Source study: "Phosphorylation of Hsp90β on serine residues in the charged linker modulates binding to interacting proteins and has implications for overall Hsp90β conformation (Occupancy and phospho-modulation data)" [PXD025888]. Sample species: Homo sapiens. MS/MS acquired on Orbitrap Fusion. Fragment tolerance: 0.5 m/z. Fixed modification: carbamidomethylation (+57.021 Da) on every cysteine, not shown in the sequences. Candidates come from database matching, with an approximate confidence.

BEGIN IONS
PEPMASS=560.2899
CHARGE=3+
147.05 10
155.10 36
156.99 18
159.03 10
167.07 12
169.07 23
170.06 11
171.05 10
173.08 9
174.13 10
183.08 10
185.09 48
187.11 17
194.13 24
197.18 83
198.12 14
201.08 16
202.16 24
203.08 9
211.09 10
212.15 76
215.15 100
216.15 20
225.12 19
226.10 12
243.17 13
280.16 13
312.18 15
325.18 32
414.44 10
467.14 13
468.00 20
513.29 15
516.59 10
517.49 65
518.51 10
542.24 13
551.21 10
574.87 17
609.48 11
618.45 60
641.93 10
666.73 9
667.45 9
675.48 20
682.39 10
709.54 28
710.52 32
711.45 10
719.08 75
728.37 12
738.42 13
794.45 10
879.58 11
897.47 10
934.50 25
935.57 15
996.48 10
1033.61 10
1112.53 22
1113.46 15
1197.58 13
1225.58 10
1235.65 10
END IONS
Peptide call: EISNSDGTR[Label:13C(6)15N(4)]PVGMLGK[Label:13C(6)15N(2)] (high, 99%)
Modified residues: a heavy SILAC label on R9 and a heavy SILAC label on K16
Monoisotopic mass: 1677.8475 Da
Intensity explained: 46%
Protein's organism: Homo sapiens
Neutral mass: 1677.848 Da
Stretches of unproven order: E1-I2, S5-D6, G7-R9, P10-V11, G12-M13
Annotation:
* 155.10 = y1
* 194.13 = y2-H2O
* 212.15 = y2
* 215.15 = a2
* 225.12 = b2-H2O
* 243.17 = b2
* 312.18 = b3-H2O
* 325.18 = y3
* 513.29 = y5
* 517.49 = y10++ or y15+++
* 574.87 = y11++ or b11-H2O++
* 618.45 = y12++
* 675.48 = y13++
* 709.54 = y7
* 719.08 = y14++
* 1033.61 = y10
* 1235.65 = y12